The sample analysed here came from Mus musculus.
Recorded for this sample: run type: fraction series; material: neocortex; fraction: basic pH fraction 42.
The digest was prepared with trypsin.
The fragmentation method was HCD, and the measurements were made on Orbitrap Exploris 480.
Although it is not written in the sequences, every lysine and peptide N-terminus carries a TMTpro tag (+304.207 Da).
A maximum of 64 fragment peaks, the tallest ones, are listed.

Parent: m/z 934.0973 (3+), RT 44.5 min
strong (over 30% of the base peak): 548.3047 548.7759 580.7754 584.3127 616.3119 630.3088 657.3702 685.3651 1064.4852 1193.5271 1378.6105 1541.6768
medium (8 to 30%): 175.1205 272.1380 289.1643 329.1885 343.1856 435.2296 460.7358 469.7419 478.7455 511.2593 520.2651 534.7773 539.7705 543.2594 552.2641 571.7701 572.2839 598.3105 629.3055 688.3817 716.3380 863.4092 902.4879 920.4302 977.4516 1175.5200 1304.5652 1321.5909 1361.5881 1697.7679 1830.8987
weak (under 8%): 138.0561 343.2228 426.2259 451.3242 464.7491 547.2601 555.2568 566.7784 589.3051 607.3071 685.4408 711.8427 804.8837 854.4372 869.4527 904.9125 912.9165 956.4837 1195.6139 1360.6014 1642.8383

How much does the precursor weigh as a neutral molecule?
Subtract 1.00728 from the m/z and multiply the result by 3: 2799.270 Da.

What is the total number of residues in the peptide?
It has 24 residues.

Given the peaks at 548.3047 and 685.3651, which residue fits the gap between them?
Spacing 137.0604 -> histidine (H), residue mass 137.0589.

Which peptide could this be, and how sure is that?
QDHPSSM[Oxidation]GVYGQESGGFSGPGENR, confident

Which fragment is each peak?
175.12 is y1+ | 272.14 is y2-NH3+ | 289.16 is y2+ | 343.19 is b3++ | 426.23 is b5-H2O++ | 435.23 is b5++ | 469.74 is b6-H2O++ | 478.75 is b6++ | 543.26 is b7-H2O++ | 548.30 is b2+ | 552.26 is b7++ | 555.26 is y5-NH3+ | 571.77 is b8-H2O++ | 572.28 is y5+ | 580.78 is b8++ | 629.31 is y6+ | 630.31 is b9++ | 657.37 is a3+ | 685.37 is b3+ | 711.84 is b10++ | 716.34 is y7+ | 863.41 is y8+ | 869.45 is b5+ | 920.43 is y9+ | 956.48 is b6+ | 977.45 is y10+ | 1064.49 is y11+ | 1175.52 is y12-H2O+ | 1193.53 is y12+ | 1195.61 is b9-CH4SO+ | 1304.57 is y13-NH3+ | 1321.59 is y13+ | 1360.60 is y14-H2O+ | 1361.59 is y14-NH3+ | 1378.61 is y14+ | 1541.68 is y15+ | 1697.77 is y17+

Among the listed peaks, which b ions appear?
b2, b3, b5, b6, b7, b8, b9 and b10.

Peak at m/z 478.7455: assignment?
Peak m/z 478.7455 -> b6++: the first 6 residues (QDHPSS), charge 2+.

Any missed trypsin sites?
No missed cleavages.

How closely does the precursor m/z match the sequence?
The calculated m/z equals 934.0899; accordingly, the error equals +7.9 ppm.